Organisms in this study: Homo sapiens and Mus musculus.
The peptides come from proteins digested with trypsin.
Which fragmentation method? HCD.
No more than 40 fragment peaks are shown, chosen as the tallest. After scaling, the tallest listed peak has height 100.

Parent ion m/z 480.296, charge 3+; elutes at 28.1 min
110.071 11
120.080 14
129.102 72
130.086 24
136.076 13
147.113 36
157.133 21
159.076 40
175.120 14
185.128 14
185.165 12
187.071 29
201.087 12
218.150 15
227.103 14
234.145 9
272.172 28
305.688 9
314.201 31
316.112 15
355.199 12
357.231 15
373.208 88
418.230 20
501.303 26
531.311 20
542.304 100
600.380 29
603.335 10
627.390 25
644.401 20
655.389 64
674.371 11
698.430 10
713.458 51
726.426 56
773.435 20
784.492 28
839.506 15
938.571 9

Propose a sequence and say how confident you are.
ARLSNLALVKPEK - 0.99

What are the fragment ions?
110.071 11 none
120.080 14 none
129.102 72 y1-H2O
130.086 24 y1-NH3
136.076 13 none
147.113 36 y1
157.133 21 int(LA-CO)
159.076 40 none
175.120 14 none
185.128 14 int(LA)
185.165 12 none
187.071 29 none
201.087 12 none
218.150 15 none
227.103 14 int(PE)
234.145 9 none
272.172 28 none
305.688 9 none
314.201 31 none
316.112 15 none
355.199 12 y3-H2O
357.231 15 y6^2
373.208 88 y3
418.230 20 none
501.303 26 y4
531.311 20 none
542.304 100 b5
600.380 29 none
603.335 10 none
627.390 25 a6
644.401 20 none
655.389 64 b6
674.371 11 none
698.430 10 a7
713.458 51 y6
726.426 56 b7
773.435 20 none
784.492 28 y7
839.506 15 b8
938.571 9 b9
Apparently also in the isolation window: DAELIAEAK [z=2] - b2 = 187.071; y2 = 218.150; b3 = 316.112; y4 = 418.230; y5 = 531.311; y6 = 644.401; y7 = 773.435